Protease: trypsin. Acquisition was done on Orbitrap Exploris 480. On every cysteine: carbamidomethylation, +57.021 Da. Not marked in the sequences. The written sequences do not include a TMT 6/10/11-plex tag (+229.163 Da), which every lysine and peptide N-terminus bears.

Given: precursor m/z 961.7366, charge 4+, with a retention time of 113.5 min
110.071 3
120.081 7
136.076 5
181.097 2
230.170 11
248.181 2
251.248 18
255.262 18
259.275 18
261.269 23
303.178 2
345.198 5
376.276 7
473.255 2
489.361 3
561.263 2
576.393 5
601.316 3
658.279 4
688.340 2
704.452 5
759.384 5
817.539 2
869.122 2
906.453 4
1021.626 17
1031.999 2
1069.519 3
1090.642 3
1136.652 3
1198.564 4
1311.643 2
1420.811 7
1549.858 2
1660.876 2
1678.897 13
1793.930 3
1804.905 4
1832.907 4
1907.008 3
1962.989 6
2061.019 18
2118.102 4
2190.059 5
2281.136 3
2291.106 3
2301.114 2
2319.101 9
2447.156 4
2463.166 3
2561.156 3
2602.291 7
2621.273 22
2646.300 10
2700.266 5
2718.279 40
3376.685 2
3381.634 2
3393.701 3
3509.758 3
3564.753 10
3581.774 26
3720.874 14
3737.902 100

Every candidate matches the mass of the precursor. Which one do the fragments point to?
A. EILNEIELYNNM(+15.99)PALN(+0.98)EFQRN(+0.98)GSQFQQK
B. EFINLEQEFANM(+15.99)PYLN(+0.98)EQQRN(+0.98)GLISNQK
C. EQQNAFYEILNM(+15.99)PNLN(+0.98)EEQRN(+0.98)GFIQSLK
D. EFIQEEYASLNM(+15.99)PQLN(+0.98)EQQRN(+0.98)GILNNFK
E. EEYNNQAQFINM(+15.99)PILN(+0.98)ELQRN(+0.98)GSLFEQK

Candidate C. Matched b and y fragment ions: 2 for A, 1 for B, 14 for C, 2 for D and 5 for E.

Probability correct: 0.90
Other possibilities: EQQNAFYEILNMP(+15.99)NLN(+0.98)EEQRN(+0.98)GFIQSLK (confidence 0.05)
Interpreted peaks, assuming the first: 120.081 (immonium F); 136.076 (immonium Y); 230.170 (tag ion); 376.276 (y1); 489.361 (y2); 576.393 (y3); 704.452 (y4); 817.539 (y5); 869.122 (y20^3); 1021.626 (y7); 1136.652 (y8); 1420.811 (y10); 1549.858 (y11); 1660.876 (y12-H2O); 1678.897 (y12); 1793.930 (y13); 1907.008 (y14); 2118.102 (y16)